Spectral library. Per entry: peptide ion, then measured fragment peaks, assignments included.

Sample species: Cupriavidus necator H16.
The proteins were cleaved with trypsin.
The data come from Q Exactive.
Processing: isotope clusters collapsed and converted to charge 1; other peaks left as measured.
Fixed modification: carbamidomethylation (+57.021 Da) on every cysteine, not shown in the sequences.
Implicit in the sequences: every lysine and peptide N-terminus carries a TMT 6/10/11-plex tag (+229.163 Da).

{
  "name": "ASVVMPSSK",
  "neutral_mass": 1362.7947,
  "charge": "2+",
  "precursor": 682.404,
  "masses": [101.072, 104.054, 110.072, 112.088, 120.081, 136.077, 143.119, 155.127, 157.098, 158.093, 167.094, 173.150, 175.120, 176.161, 185.093, 186.154, 187.108, 188.160, 194.082, 201.124, 205.065, 212.104, 228.172, 230.171, 273.214, 288.204, 301.209, 304.134, 307.167, 360.246, 370.230, 376.277, 388.240, 459.314, 463.309, 469.300, 487.309, 489.265, 493.276, 550.342, 558.382, 586.378, 589.306, 629.379, 647.394, 654.343, 673.399, 689.423, 717.417, 778.434, 817.409, 845.450, 877.502, 932.481, 976.576, 1029.534, 1063.604, 1134.645, 1190.658, 1205.678, 1207.783, 1208.688, 1303.847, 1363.801],
  "heights": [2, 2, 3, 4, 3, 5, 2, 2, 2, 3, 2, 6, 10, 2, 2, 6, 2, 2, 19, 2, 3, 2, 4, 54, 10, 7, 15, 3, 2, 3, 2, 14, 17, 11, 7, 2, 26, 2, 3, 5, 4, 35, 3, 2, 45, 2, 6, 3, 21, 19, 2, 3, 10, 5, 3, 7, 6, 3, 2, 8, 6, 24, 3, 100],
  "annotation": ["", "imm. M", "", "", "", "", "", "", "internal PS-CO", "", "", "", "", "", "internal PS", "", "internal SV", "", "", "", "", "", "", "tag ion", "a1", "", "b1", "", "", "a2", "b2-H2O", "y1", "b2", "a3", "y2", "b3-H2O", "b3", "", "", "y3", "a4", "b4", "", "y4-H2O", "y4", "", "precursor-H2O++", "a5", "b5", "y5", "", "", "y6", "", "y7", "", "y8", "", "", "", "", "", "", "precursor"]
}
Estimated confidence: near certain, 99%

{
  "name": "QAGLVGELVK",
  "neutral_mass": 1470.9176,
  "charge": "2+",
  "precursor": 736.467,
  "masses": [110.072, 112.088, 120.082, 136.077, 158.094, 159.093, 173.151, 175.120, 177.104, 186.154, 229.131, 230.172, 247.198, 315.261, 317.204, 330.236, 343.257, 358.231, 376.278, 388.278, 414.294, 416.274, 429.269, 456.296, 471.317, 475.347, 486.291, 489.362, 529.358, 542.354, 571.380, 588.351, 588.431, 599.375, 628.426, 641.421, 687.464, 698.443, 716.382, 727.960, 744.485, 755.458, 774.495, 783.448, 843.553, 856.513, 873.564, 884.503, 898.484, 942.625, 950.483, 997.590, 1023.608, 1043.670, 1057.603, 1096.659, 1112.657, 1114.706, 1128.640, 1242.755, 1314.792, 1315.780, 1316.800, 1471.926],
  "heights": [3, 2, 3, 10, 3, 4, 7, 12, 2, 5, 2, 58, 2, 6, 4, 8, 9, 18, 24, 2, 3, 6, 8, 3, 2, 7, 11, 3, 7, 5, 6, 5, 6, 14, 6, 7, 2, 9, 8, 2, 8, 2, 13, 3, 4, 2, 6, 9, 4, 2, 2, 7, 3, 6, 4, 4, 3, 9, 9, 3, 5, 5, 29, 100],
  "annotation": ["", "", "", "", "", "", "", "", "", "", "", "tag ion", "", "", "", "a1", "", "b1", "y1", "", "", "", "b2", "", "", "y2", "b3", "", "", "", "a4", "", "y3", "b4", "", "", "", "b5", "", "precursor-NH3++", "", "b6", "y5", "", "", "a7", "y6", "b7", "", "", "", "b8", "", "y8", "", "b9", "", "y9", "", "", "", "", "", "precursor"]
}
Estimated confidence: near certain, 99%

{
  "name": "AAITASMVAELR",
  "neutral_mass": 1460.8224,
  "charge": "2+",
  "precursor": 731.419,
  "masses": [101.072, 102.056, 104.054, 110.072, 112.088, 113.072, 115.088, 116.072, 120.082, 136.077, 141.103, 143.119, 158.094, 159.093, 167.094, 168.078, 171.114, 173.151, 175.120, 183.089, 186.154, 201.088, 201.125, 215.141, 230.172, 271.178, 273.214, 288.205, 301.209, 315.262, 343.254, 372.247, 376.278, 429.244, 447.317, 463.309, 485.332, 489.363, 586.380, 602.447, 657.417, 722.420, 726.438, 744.450, 747.450, 790.401, 857.475, 875.490, 876.468, 974.559, 977.513, 1045.594, 1055.528, 1088.626, 1090.597, 1119.526, 1161.633, 1174.638, 1232.678, 1289.695, 1305.756, 1306.723, 1397.780, 1461.843],
  "heights": [4, 3, 7, 10, 5, 3, 3, 3, 12, 11, 3, 5, 9, 4, 4, 10, 4, 9, 35, 5, 8, 3, 3, 3, 71, 8, 12, 26, 18, 9, 12, 19, 21, 3, 3, 3, 10, 7, 6, 3, 6, 3, 9, 11, 3, 3, 4, 8, 6, 11, 12, 5, 3, 8, 8, 4, 13, 6, 8, 3, 3, 47, 3, 100],
  "annotation": ["", "imm. E", "imm. M", "", "imm. R-NH3", "", "", "", "", "", "", "", "y1-NH3", "", "", "", "", "", "y1", "", "", "", "", "", "tag ion", "y2-NH3", "a1", "y2", "b1", "", "", "b2", "", "", "", "", "b3", "", "b4", "", "b5", "precursor-H2O++", "b6-H2O", "b6", "", "", "b7-H2O", "b7", "y8", "b8", "y9", "b9", "", "", "y10", "", "y11", "b10", "", "", "", "", "", "precursor"]
}
Estimated confidence: near certain, 99%

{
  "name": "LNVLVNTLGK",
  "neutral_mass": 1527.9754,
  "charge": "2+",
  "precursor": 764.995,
  "masses": [101.072, 102.056, 110.072, 120.082, 136.077, 143.119, 155.083, 158.093, 159.093, 173.151, 175.120, 177.103, 186.154, 214.120, 226.120, 229.168, 230.172, 290.188, 301.209, 315.261, 327.204, 338.185, 343.256, 376.278, 414.292, 416.252, 429.305, 433.300, 457.300, 459.243, 528.374, 530.355, 543.337, 546.383, 550.265, 556.368, 572.326, 641.457, 644.343, 647.431, 660.384, 669.452, 696.345, 743.412, 744.453, 758.391, 761.474, 768.520, 809.430, 814.451, 860.543, 871.470, 882.563, 973.627, 983.613, 1072.696, 1096.698, 1186.740, 1299.822, 1356.843, 1371.854, 1373.868, 1511.964, 1528.988],
  "heights": [2, 2, 9, 6, 6, 2, 2, 2, 2, 7, 6, 3, 4, 2, 2, 2, 53, 2, 2, 10, 3, 12, 15, 13, 3, 3, 3, 17, 22, 4, 13, 2, 10, 8, 3, 21, 2, 3, 2, 7, 4, 21, 2, 2, 2, 4, 16, 13, 2, 2, 13, 5, 6, 11, 6, 4, 3, 7, 3, 4, 3, 23, 10, 100],
  "annotation": ["", "", "", "", "", "", "", "", "", "", "", "", "", "internal NV", "", "", "tag ion", "", "", "a1", "internal NVL", "", "b1", "y1", "", "", "a2", "y2", "b2", "", "a3", "", "", "y3", "", "b3", "", "a4", "", "y4", "", "b4", "", "", "y5-NH3", "", "y5", "b5", "", "", "y6", "", "b6", "y7", "b7", "y8", "b8", "y9", "", "", "", "", "", "precursor"]
}
Estimated confidence: near certain, 99%